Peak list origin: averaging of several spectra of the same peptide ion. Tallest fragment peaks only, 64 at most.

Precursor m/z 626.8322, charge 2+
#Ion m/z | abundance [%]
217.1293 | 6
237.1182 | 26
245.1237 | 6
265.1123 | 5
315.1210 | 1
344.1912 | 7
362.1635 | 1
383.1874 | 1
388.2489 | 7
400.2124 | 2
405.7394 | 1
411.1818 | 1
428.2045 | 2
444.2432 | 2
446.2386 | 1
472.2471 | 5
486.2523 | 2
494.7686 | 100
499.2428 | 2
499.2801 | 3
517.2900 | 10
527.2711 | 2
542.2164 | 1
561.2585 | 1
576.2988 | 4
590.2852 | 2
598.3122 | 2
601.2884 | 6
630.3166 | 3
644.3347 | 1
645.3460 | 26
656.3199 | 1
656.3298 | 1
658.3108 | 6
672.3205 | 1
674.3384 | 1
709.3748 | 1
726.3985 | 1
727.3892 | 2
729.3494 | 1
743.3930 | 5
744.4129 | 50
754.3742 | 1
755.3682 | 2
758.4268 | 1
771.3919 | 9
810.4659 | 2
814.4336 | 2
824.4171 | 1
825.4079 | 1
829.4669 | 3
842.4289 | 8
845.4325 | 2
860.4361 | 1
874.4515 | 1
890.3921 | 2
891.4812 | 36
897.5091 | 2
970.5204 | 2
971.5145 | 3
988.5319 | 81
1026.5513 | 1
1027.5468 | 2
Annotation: 388.2489: y4+; 517.2900: y5+; 645.3460: y6+; 744.4129: y7+; 891.4812: y8+; 446.2386: y8++; 988.5319: y9+; 494.7686: y9++; 576.2988: y10++; 265.1123: b2+; 362.1635: b3+; 499.2801: y5-H2O+; 726.3985: y7-H2O+; 727.3892: y7-NH3+; 874.4515: y8-NH3+; 970.5204: y9-H2O+; 486.2523: y9-NH3++; 590.2852: b5-H2O+; 237.1182: a2+; 217.1293: int. PF-CO; 245.1237: int. PF; 315.1210: int. QEG; 344.1912: int. PFV; 428.2045: int. QEGL; 472.2471: int. PFVQ; 601.2884: int. PFVQE; 658.3108: int. PFVQEG; 971.5145: y9-H2O+ M+1
Interpretation: TYPFVQEGLAK - 0.99
Theoretical neutral mass: 1251.6499 Da | Explained intensity: 85% | Stretches of unproven order: G8-K11

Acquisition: The sample was prepared from Zea mays. The fragmentation method was CID.